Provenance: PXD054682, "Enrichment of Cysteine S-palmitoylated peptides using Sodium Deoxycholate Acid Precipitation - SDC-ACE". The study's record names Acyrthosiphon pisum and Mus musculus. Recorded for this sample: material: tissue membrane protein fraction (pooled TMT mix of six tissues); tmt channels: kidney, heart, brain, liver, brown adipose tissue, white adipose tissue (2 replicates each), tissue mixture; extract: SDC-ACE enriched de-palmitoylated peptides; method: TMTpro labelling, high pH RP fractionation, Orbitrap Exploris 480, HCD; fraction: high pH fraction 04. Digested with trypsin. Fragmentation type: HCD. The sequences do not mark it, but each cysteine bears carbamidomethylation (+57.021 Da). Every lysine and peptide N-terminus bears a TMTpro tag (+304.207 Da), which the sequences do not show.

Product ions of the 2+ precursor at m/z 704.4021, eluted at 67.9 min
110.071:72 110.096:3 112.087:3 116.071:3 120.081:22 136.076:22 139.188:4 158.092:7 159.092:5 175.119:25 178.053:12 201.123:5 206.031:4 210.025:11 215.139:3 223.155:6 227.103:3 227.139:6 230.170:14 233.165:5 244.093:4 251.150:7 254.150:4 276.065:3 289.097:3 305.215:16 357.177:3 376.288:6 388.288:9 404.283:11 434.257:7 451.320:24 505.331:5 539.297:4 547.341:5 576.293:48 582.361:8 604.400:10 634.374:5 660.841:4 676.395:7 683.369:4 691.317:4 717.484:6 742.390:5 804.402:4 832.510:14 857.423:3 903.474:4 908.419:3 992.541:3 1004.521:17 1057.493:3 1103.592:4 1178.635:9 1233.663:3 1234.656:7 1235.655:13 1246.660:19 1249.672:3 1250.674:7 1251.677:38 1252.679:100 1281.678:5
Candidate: VTVLDCQLR
Posterior probability: 0.99
PTMs: only the fixed ones; Chemical formula: C54[13C]7H107N15[15N]2O18S; Mass error: +1.4 ppm; Share of listed intensity explained: 26%; Backbone bonds with an ion: 7 of 8; Protein: Syntaxin-binding protein 4 (Stxbp4, Q9WV89); Taxon: Mus musculus; Stretches of unproven order: Q7-L8
Annotation: 112.087 imm(R-NH3); 158.092 y1-NH3; 175.119 y1; 305.215 whole tag; 376.288 a1; 404.283 b1; 505.331 b2; 576.293 y4; 604.400 b3; 691.317 y5; 717.484 b4; 804.402 y6; 832.510 b5; 903.474 y7; 992.541 b6; 1004.521 y8